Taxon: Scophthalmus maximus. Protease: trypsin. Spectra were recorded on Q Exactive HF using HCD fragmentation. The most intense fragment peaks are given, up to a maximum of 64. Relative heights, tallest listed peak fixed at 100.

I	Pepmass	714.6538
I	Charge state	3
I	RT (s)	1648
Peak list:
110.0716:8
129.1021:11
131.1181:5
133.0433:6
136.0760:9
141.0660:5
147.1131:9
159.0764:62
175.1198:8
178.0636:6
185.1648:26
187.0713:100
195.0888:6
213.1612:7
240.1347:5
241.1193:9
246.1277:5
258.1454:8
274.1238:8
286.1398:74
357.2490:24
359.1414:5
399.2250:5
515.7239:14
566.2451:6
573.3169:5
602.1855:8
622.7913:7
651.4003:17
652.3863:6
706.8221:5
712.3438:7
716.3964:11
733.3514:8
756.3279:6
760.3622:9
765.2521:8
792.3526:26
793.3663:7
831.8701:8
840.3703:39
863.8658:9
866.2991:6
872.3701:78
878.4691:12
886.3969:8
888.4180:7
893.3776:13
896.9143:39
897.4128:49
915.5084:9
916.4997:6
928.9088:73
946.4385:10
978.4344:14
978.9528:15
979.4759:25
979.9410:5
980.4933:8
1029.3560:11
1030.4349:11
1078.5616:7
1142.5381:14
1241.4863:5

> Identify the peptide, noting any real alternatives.
DAVIC[Carbamidomethyl]C[Carbamidomethyl]SGHYTYPNM[Oxidation]PLK
Confidence in the match: very likely
Not ruled out: none

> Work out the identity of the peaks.
imm H (110.0716) | y1-H2O (129.1021) | imm C(cam) (133.0433) | imm Y (136.0760) | y1 (147.1131) | a2 (159.0764) | internal VI-CO (185.1648) | b2 (187.0713) | internal GH (195.0888) | internal VI (213.1612) | internal IC[Carbamidomethyl]-CO (246.1277) | a3 (258.1454) | internal IC[Carbamidomethyl] (274.1238) | b3 (286.1398) | y3 (357.2490) | internal PNM[Oxidation] (359.1414) | b4 (399.2250) | y12^2+ (712.3438) | y13^2+ (792.3526) | y14-CH4SO^2+ (840.3703) | y14-NH3^2+ (863.8658) | y14^2+ (872.3701) | y15-CH4SO^2+ (896.9143) | y15-CH4SO^2+ isotope (897.4128) | y15^2+ (928.9088) | y16-CH4SO^2+ (946.4385) | y16^2+ (978.4344) | y9-CH4SO (1078.5616)

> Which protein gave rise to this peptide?
Flavin-containing monooxygenase (SMAX5B_017607, A0A2U9C3Z0), residues 429 to 446; number of other genes with the same peptide: 2.

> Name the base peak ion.
m/z 187.0713: b2, the first 2 residues (DA), charge 1+.

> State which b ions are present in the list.
b2, b3 and b4.